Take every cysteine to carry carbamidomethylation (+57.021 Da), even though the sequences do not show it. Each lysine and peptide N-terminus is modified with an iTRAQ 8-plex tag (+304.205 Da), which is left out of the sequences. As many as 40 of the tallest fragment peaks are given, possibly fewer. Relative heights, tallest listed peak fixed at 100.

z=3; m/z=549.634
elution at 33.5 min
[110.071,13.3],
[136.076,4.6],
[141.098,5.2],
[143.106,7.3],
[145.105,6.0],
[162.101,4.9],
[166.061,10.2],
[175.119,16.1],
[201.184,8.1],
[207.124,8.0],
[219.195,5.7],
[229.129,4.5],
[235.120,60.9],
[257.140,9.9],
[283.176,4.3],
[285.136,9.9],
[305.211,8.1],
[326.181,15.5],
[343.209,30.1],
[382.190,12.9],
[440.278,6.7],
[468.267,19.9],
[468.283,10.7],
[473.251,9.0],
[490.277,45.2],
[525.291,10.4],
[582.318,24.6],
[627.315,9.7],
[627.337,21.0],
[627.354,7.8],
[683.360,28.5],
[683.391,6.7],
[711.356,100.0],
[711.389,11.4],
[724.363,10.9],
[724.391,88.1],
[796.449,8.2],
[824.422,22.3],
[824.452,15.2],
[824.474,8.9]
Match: YGGELVPHFPAR, probability 99%
Modifications: only the fixed ones
Protein: Calponin-homology (CH) domain-containing protein (FLNB, A0ABI7YC43)
Protein's organism: Felis catus
Order not shown by the fragments: P10-A11
Fragment ions: 110.071 = immonium H, 136.076 = immonium Y, 175.119 = y1, 207.124 = internal-PH-CO, 229.129 = y2-NH3, 235.120 = internal-PH, 257.140 = internal-HF-CO, 285.136 = internal-HF, 305.211 = cleaved tag, 326.181 = y3-NH3, 343.209 = y3, 382.190 = internal-PHF, 440.278 = a1, 468.283 = b1, 473.251 = y4-NH3, 490.277 = y4, 525.291 = b2, 582.318 = b3, 627.337 = y5, 711.356 = b4, 724.391 = y6, 796.449 = a5, 824.452 = b5

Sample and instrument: The sample under study is from Felis catus. Sample conditions: time: 7 days post-infection. Digestion protease: trypsin. Data acquired on TripleTOF 5600.